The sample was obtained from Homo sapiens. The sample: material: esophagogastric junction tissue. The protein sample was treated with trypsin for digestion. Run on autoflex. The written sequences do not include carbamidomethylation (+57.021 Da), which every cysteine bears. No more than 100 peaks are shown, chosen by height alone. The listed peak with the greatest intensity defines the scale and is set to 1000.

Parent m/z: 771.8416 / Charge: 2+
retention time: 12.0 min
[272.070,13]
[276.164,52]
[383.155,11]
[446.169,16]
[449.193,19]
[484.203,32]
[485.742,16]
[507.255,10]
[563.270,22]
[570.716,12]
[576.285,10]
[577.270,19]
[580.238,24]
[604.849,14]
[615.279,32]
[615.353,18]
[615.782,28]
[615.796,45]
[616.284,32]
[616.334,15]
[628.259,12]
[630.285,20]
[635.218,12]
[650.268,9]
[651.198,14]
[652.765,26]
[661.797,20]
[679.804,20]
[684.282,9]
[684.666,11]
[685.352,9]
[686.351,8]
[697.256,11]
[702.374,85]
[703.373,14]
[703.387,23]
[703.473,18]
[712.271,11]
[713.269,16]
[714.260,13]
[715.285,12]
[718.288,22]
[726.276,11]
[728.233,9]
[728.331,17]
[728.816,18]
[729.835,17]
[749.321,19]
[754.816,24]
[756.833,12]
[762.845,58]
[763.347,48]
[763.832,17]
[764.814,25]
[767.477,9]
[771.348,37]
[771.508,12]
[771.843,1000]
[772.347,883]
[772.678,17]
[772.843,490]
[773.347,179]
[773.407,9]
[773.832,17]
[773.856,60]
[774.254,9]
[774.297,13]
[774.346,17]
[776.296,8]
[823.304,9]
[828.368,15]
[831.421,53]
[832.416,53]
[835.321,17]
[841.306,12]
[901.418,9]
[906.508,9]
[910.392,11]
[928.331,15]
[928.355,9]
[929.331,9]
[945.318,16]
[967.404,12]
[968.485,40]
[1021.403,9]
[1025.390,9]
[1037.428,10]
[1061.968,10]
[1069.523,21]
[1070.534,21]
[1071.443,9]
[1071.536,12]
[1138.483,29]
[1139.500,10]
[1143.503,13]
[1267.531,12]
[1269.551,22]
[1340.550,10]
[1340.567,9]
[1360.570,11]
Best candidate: SPECTHESPLETR
Confidence: very high, 99%
Modifications: only the fixed ones; Formula: C62H99N19O25S; Mass error: -6.1 ppm; Matched intensity: 73%; Source protein: Potassium-transporting ATPase alpha chain 1 (ATP4A, P20648); Residues: 239-251; Organism: Homo sapiens; Order not shown by the fragments: T12-R13
Peak labels:
276.164,y(2)
615.279,y(10)²⁺
615.353,y(5)
615.782,y(10)²⁺ isotope
616.284,y(10)²⁺ 2nd isotope
679.804,y(11)²⁺
685.352,y(6)-NH3
702.374,y(6)
703.373,y(6) isotope
712.271,b(6)
728.331,y(12)²⁺
762.845,prec-H2O²⁺
763.347,prec-H2O²⁺ isotope
771.843,prec²⁺
772.347,prec²⁺ isotope
772.843,prec²⁺ 2nd isotope
773.347,prec²⁺ 3rd isotope
823.304,b(7)-H2O
831.421,y(7)
841.306,b(7)
928.355,b(8)
968.485,y(8)
1025.390,b(9)
1069.523,y(9)
1070.534,y(9) isotope
1071.536,y(9) 2nd isotope
1138.483,b(10)
1267.531,b(11)
1340.567,y(11)-H2O